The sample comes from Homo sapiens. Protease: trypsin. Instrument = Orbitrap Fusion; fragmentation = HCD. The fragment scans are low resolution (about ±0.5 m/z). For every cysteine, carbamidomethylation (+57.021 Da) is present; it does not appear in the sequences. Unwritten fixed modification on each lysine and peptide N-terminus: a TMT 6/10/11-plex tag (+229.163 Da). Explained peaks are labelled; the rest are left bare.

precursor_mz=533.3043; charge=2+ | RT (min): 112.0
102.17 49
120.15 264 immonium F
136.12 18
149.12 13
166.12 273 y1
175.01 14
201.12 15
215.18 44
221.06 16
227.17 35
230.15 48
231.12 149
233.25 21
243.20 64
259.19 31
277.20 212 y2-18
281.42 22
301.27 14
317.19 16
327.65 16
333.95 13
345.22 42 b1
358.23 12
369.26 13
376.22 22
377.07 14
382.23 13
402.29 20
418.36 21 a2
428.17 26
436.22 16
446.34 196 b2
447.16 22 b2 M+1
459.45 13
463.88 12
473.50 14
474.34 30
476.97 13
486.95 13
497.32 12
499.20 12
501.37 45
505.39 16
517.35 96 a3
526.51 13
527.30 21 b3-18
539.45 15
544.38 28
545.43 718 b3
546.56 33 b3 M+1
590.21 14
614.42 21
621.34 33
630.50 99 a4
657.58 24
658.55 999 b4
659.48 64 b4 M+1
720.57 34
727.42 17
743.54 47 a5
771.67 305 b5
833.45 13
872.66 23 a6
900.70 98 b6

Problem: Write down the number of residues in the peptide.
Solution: Residue count: 7.

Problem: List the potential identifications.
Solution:
- DTVLLEF (confidence 99%)

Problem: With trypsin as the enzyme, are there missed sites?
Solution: There are none.

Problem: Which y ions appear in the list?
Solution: y1.